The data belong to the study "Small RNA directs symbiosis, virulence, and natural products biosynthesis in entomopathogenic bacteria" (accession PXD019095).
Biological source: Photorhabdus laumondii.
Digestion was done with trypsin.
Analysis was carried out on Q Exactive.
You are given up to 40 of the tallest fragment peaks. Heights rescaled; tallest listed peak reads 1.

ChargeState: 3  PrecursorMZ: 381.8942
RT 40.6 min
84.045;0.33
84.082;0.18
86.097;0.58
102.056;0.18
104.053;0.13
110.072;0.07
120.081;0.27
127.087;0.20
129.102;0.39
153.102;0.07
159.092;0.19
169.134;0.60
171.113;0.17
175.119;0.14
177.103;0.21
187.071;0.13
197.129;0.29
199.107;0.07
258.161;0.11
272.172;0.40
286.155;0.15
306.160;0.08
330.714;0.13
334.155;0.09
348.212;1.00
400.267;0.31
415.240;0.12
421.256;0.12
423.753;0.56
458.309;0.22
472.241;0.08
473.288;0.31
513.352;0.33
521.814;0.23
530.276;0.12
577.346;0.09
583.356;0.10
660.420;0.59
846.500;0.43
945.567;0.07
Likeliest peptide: TPVWFIKPR
Assignment confidence: firm, 99%
Modified residues: none
Theoretical neutral mass: 1142.6600 Da
Matched intensity: 77%
Cleavages seen: 8 of 8
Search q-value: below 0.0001
From protein: 2-hydroxyhepta-2,4-diene-1,7-dioate isomerase (GPY51_03490, A0A6L9JFZ4)
Species: Photorhabdus laumondii
Order not fixed by the main ion series: none
Annotated peaks:
- Imm-K-NH3, 84.08
- Imm-L/I, 86.10
- Imm-F, 120.08
- Imm-W, 159.09
- PV-CO internal, 169.13
- a2, 171.11
- y1, 175.12
- PV internal, 197.13
- b2, 199.11
- VW-CO internal, 258.16
- y2, 272.17
- VW internal, 286.16
- WF-CO internal, 306.16
- y5^2, 330.71
- WF internal, 334.16
- y8^3, 348.21
- y3, 400.27
- y6-NH3^2, 415.24
- y6^2, 423.75
- y7^2, 473.29
- y4, 513.35
- y8^2, 521.81
- PVWF internal, 530.28
- y5, 660.42
- y6, 846.50
- y7, 945.57